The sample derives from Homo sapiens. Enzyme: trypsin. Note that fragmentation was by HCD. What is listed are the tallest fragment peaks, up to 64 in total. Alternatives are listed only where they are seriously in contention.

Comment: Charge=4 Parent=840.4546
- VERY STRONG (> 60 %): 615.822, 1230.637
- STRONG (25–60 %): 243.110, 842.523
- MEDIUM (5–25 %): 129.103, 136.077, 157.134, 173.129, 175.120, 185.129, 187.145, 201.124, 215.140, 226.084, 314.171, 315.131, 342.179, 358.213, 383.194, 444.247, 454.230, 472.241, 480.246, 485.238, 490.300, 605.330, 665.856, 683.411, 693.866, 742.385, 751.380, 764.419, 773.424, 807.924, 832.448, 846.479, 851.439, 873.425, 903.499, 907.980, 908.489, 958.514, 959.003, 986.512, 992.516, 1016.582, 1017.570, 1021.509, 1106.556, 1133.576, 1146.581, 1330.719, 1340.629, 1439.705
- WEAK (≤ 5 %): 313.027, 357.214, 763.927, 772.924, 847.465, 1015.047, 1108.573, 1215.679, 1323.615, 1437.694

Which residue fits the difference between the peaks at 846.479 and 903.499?
The match is glycine (G): gap 57.020, residue mass 57.021.

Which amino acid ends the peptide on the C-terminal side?
R, arginine.

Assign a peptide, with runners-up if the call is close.
ALEQKLYGLQADITISLDGVPFLMHDTTLR
Confidence: 0.99

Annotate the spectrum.
Y immonium 136.077, a2 157.134, int IS-CO 173.129, y1 175.120, b2 185.129, int IT-CO 187.145, int IS 201.124, int IT 215.140, b3 314.171, int QAD 315.131, int PFL 358.213, y4 490.300, y5 605.330, y10^2 615.822, b12^2 665.856, b6 683.411, y12^2 693.866, y6 742.385, y13^2 751.380, b14^2 772.924, b14^2 iso1 773.424, y14^2 807.924, b7 846.479, y15^2 851.439, y7 873.425, b8 903.499, y16^2 907.980, y16^2 iso1 908.489, y17^2 958.514, y8 986.512, y18^2 1015.047, b9 1016.582, y9 1133.576, b11 1215.679, y10 1230.637

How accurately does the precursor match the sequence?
+7.4 ppm, based on a calculated m/z of 840.4483.

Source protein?
Glycerophosphodiester phosphodiesterase domain-containing protein 5 (GDPD5, Q8WTR4), residues 251 to 280.

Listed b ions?
b2, b3, b6, b7, b8, b9, b11, b12 and b14.

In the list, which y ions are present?
y1, y4, y5, y6, y7, y8, y9, y10, y12, y13, y14, y15, y16, y17 and y18.